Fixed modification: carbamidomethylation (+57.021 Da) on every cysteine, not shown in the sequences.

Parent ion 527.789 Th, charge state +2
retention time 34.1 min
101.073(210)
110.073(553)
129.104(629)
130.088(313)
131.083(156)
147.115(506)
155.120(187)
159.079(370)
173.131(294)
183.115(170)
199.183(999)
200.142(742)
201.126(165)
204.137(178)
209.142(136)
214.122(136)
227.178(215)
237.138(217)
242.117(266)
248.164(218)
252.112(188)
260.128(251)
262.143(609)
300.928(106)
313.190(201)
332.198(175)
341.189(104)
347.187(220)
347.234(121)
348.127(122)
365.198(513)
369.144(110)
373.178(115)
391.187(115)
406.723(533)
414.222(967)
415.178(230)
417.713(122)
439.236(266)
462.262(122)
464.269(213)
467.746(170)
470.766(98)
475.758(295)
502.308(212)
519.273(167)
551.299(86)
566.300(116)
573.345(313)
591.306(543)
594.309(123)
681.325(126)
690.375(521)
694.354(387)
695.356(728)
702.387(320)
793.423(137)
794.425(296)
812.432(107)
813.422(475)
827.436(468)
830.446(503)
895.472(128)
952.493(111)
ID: NLHVSIEDK
Confidence: 99%
Competing matches: n/a
Mods: none | Molecular formula: C45H75N13O16 | Calculated monoisotopic mass: 1053.5455 Da | Intensity explained: 41% | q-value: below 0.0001 | Protein's organism: Carnobacterium divergens | Precursor neutral mass: 1053.563 Da
Peaks accounted for: y1 147.115, y2 262.143, y3 391.187, y5 591.306, y6 690.375, y7 827.436, y7++ 414.222, y8++ 470.766, b3 365.198, b4 464.269, b5 551.299, b7 793.423, y1-H2O 129.104, y1-NH3 130.088, y3-H2O 373.178, b3-H2O 347.187, a2 200.142, parent-NH3++ 519.273, imm. H 110.073
Another precursor seems to contribute: TGTVTMDVTK [z=2] - b2 159.079, y2 248.164, b3 260.128, y3 347.234, y4 462.262, y6 694.354

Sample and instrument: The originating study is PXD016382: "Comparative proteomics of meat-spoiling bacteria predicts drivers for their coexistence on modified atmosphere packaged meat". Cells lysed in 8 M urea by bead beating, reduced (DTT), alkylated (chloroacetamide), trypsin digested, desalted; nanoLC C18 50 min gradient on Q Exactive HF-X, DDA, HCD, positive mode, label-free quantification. Sample conditions: material: bacterial cells; medium: meat simulation medium; time: exponential growth phase. Digestion: trypsin. The measurements used Q Exactive HF-X as the mass spectrometer and HCD for fragmentation.